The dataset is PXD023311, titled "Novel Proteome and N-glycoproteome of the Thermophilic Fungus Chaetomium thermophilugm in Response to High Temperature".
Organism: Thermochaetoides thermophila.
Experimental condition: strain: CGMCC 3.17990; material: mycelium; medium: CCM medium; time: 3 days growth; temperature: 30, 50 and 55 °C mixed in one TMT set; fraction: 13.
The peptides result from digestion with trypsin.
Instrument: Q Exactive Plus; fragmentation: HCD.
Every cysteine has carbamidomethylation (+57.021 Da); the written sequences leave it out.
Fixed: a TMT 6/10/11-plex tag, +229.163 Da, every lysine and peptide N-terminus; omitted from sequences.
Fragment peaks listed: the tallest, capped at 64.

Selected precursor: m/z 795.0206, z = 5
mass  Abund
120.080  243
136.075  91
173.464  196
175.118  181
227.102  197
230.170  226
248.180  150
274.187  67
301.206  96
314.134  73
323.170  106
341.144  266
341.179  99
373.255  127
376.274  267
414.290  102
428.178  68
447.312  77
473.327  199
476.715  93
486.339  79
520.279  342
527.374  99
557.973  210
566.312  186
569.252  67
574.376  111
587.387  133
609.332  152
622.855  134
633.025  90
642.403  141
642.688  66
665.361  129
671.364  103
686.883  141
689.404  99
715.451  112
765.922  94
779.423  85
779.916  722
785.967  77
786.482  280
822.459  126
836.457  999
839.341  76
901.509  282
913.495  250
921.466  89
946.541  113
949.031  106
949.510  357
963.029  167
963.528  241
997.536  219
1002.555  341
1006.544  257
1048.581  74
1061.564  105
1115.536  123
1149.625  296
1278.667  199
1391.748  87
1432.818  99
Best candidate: DKEYHLQGELPGVSPENVEIEFTDAQTIVVR
Chance of being right: 0.99
Molecular formula: C171[13C]8H282N42[15N]2O57
Monoisotopic mass: 3970.0730 Da
Precursor mass error: -1.6 ppm
Share of listed intensity explained: 68%
Species: Chaetomium thermophilum
Stretches of unproven order: D1-H5, G8-E9, P11-G12, P15-E19
Interpreted peaks:
- 175.118: y1
- 274.187: y2
- 373.255: y3
- 486.339: y4
- 587.387: y5
- 715.451: y6
- 786.482: y7
- 901.509: y8
- 1002.555: y9
- 1149.625: y10
- 1278.667: y11
- 1391.748: y12
- 566.312: b5^2
- 622.855: b6^2
- 686.883: b7^2
- 779.916: b9^2
- 520.279: b9^3
- 836.457: b10^2
- 557.973: b10^3
- 913.495: b12^2
- 609.332: b12^3
- 963.029: b13^2
- 1006.544: b14^2
- 671.364: b14^3
- 997.536: b14-18^2
- 227.102: PE internal
- 314.134: SPE internal
- 341.144: PEN internal
- 341.179: PGVS internal
- 428.178: SPEN internal
- 569.252: PENVE internal
- 120.080: immonium F
- 136.075: immonium Y
- 230.170: intact tag
- 963.528: b13^2+i
Probably co-isolated: ALLDELEQAK/2 at m/z 794.47, with y1 376.274, b2 414.290, y2 447.312, b3 527.374, b4 642.403, y6 946.541, y7 1061.564